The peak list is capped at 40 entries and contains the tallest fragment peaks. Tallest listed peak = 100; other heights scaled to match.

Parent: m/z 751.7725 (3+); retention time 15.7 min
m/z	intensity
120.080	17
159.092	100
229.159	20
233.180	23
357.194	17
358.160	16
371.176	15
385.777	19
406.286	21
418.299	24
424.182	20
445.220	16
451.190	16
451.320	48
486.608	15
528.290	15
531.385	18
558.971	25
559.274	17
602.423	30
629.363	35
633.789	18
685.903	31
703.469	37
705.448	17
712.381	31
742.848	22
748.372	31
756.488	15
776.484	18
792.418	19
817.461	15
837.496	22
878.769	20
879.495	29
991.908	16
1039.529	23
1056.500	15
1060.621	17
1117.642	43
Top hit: [TMTpro]-ILATLEDGWLEGSLK[TMTpro]
Estimated confidence: confident
Mods: a TMTpro tag on the N-terminus and a TMTpro tag on K15
Elemental formula: C91[13C]14H171N19[15N]4O30
Calculated mass: 2252.2913 Da
Precursor error: +1.9 ppm
Intensity explained: 38%
Backbone bonds with an ion: 8 of 14
From protein: Dynamin-binding protein (DNMBP, Q6XZF7)
Precursor neutral mass: 2252.296 Da
Order not fixed by the main ion series: L5-D7, W9-L10, E11-L14
Fragment ions: imm. W 159.092 | int GWL 357.194 | int LED 358.160 | b1 418.299 | y1 451.320 | b2 531.385 | b3 602.423 | b4 703.469 | y5 837.496 | b7 1060.621 | b8 1117.642

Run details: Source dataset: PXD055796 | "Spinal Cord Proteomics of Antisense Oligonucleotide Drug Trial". In terms of species, the sample is from Homo sapiens. Conditions of this sample: run type: fraction series; material: spinal cord tissue; extract: high-pH reversed-phase peptide fraction; fraction: 06. The proteins underwent trypsin digestion. Instrument and fragmentation method: Orbitrap Astral, HCD.